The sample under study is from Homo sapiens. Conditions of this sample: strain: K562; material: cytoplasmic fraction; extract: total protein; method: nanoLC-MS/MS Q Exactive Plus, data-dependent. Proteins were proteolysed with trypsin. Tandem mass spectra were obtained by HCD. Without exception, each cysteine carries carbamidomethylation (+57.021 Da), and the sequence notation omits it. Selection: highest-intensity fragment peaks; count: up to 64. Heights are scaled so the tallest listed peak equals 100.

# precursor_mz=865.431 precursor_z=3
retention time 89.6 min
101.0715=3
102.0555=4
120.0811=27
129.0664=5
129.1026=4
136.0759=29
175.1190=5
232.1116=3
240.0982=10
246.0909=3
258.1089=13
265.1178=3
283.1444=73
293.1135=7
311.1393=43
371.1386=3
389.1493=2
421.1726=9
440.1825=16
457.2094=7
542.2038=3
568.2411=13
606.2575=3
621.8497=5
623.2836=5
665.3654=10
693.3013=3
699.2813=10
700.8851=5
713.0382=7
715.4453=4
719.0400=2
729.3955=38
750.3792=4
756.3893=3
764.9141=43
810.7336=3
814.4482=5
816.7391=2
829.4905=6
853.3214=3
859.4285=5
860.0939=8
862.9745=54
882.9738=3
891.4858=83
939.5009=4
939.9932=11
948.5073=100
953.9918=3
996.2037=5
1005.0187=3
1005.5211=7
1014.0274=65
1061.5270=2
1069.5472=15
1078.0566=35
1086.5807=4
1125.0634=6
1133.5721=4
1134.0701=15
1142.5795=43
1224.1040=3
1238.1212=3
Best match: FYEQMNGPVAGASRQENGASVILR (very high, 99%)
Chemical formula: C111H176N34O36S | Calculated monoisotopic mass: 2593.2707 Da | Cleavages seen: 16 of 23 | Protein: Elongation factor 1-delta (EEF1D, P29692) | Residues: 25-48 | Taxon: Homo sapiens
Assigned peaks:
101.0715=3 "immonium Q"
102.0555=4 "immonium E"
120.0811=27 "immonium F"
129.0664=5 "int(AG)"
129.1026=4 "unassigned"
136.0759=29 "immonium Y"
175.1190=5 "y(1)"
232.1116=3 "unassigned"
240.0982=10 "int(EQ-H2O)"
246.0909=3 "int(MN)"
258.1089=13 "int(EQ)"
265.1178=3 "int(YE-CO)"
283.1444=73 "a(2)"
293.1135=7 "int(YE)"
311.1393=43 "b(2)"
371.1386=3 "int(EQM-H2O)"
389.1493=2 "int(EQM)"
421.1726=9 "int(YEQ)"
440.1825=16 "b(3)"
457.2094=7 "unassigned"
542.2038=3 "unassigned"
568.2411=13 "b(4)"
606.2575=3 "unassigned"
621.8497=5 "y(11)^2+"
623.2836=5 "unassigned"
665.3654=10 "y(12)^2+"
693.3013=3 "unassigned"
699.2813=10 "b(5)"
700.8851=5 "y(13)^2+"
713.0382=7 "unassigned"
715.4453=4 "y(7)"
719.0400=2 "y(21)^3+"
729.3955=38 "y(14)^2+"
750.3792=4 "unassigned"
756.3893=3 "unassigned"
764.9141=43 "y(15)^2+"
810.7336=3 "unassigned"
814.4482=5 "y(16)^2+"
816.7391=2 "unassigned"
829.4905=6 "y(8)"
853.3214=3 "b(7)-NH3"
859.4285=5 "precursor-H2O^3+"
860.0939=8 "unassigned"
862.9745=54 "y(17)^2+"
882.9738=3 "y(18)-NH3^2+"
891.4858=83 "y(18)^2+"
939.5009=4 "y(19)-H2O^2+"
939.9932=11 "y(19)-NH3^2+"
948.5073=100 "y(19)^2+"
953.9918=3 "unassigned"
996.2037=5 "unassigned"
1005.0187=3 "y(20)-H2O^2+"
1005.5211=7 "y(20)-NH3^2+"
1014.0274=65 "y(20)^2+"
1061.5270=2 "unassigned"
1069.5472=15 "unassigned"
1078.0566=35 "y(21)^2+"
1086.5807=4 "unassigned"
1125.0634=6 "unassigned"
1133.5721=4 "y(22)-H2O^2+"
1134.0701=15 "y(22)-NH3^2+"
1142.5795=43 "y(22)^2+"
1224.1040=3 "y(23)^2+"
1238.1212=3 "unassigned"